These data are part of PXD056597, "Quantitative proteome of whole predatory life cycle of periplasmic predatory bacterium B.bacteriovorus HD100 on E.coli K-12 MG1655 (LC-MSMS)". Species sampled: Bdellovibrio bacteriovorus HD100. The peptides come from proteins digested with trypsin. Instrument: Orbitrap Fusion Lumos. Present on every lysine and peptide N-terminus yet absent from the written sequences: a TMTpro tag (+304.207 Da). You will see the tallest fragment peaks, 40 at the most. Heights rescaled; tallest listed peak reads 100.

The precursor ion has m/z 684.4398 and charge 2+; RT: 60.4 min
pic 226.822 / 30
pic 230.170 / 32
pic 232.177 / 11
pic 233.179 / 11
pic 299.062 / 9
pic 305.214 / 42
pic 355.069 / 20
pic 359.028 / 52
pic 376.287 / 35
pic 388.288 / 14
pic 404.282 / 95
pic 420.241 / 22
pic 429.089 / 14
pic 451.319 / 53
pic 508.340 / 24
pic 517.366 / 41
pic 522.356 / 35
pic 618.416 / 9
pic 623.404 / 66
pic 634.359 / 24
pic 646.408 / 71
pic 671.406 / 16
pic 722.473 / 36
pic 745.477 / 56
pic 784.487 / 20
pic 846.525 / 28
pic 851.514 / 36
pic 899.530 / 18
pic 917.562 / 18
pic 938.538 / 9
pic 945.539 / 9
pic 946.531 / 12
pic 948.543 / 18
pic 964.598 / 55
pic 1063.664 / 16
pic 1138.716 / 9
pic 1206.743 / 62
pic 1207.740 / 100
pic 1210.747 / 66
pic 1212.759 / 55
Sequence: VIEVTAK, probability 0.99
Chemical formula: C50[13C]14H112N10[15N]4O17
Matched intensity: 50%
Cleavages seen: 6 of 6
Protein: AsmA-like C-terminal domain-containing protein (Bd2199, Q6ML23)
Species: Bdellovibrio bacteriovorus
Order not fixed by the main ion series: none
Labelled peaks:
  451.319 y1
  522.356 y2
  623.404 y3
  722.473 y4
  851.514 y5
  964.598 y6
  404.282 b1
  517.366 b2
  646.408 b3
  745.477 b4
  846.525 b5
  917.562 b6
  376.287 a1
  618.416 a3
  305.214 intact tag